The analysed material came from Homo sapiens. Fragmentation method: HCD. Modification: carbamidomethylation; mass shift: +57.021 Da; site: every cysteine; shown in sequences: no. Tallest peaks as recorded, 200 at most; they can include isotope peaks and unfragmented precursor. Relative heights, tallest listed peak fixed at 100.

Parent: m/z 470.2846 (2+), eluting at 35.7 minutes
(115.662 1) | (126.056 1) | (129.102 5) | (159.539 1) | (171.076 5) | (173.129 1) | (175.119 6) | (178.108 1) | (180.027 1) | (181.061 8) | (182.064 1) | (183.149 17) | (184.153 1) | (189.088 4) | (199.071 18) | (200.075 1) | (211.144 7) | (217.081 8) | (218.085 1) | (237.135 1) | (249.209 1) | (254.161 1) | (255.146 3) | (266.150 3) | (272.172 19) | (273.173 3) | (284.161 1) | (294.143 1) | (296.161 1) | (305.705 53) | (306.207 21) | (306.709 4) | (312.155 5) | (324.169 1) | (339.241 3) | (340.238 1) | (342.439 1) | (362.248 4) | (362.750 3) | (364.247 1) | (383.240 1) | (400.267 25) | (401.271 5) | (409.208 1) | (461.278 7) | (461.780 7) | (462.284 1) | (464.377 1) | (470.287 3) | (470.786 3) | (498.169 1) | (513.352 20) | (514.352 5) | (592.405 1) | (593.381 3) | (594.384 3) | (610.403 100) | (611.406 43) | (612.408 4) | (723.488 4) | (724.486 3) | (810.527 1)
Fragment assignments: 175.119 y1, 272.172 y2, 400.267 y3, 513.352 y4, 610.403 y5, 305.705 y5^2, 723.488 y6, 362.248 y6^2, 810.527 y7, 217.081 b2, 254.161 y2-H2O, 255.146 y2-NH3, 383.240 y3-NH3, 593.381 y5-NH3, 199.071 b2-H2O, 312.155 b3-H2O, 409.208 b4-H2O, 189.088 a2, 461.278 parent-H2O^2, 470.287 parent^2, 183.149 int(LP-CO), 211.144 int(LP), 339.241 int(PIK), 184.153 int(LP-CO) isotope, 200.075 b2-H2O isotope, 218.085 b2 isotope, 273.173 y2 isotope, 306.207 y5^2 isotope, 306.709 y5^2 2nd isotope, 362.750 y6^2 isotope, 401.271 y3 isotope, 461.780 parent-H2O^2 isotope, 462.284 parent-H2O^2 2nd isotope, 470.786 parent^2 isotope, 514.352 y4 isotope, 594.384 y5-NH3 isotope, 611.406 y5 isotope, 612.408 y5 2nd isotope, 724.486 y6 isotope
Peptide call: ESLPIKPR 0.99
Modifications: none
Precursor error: -0.3 ppm
Matched intensity: 92%
Backbone bonds with an ion: 7 of 7
Protein match: Collagen alpha-1(IX) chain (COL9A1, P20849)
Protein positions: 202-209
Organism: Homo sapiens
Order not fixed by the main ion series: none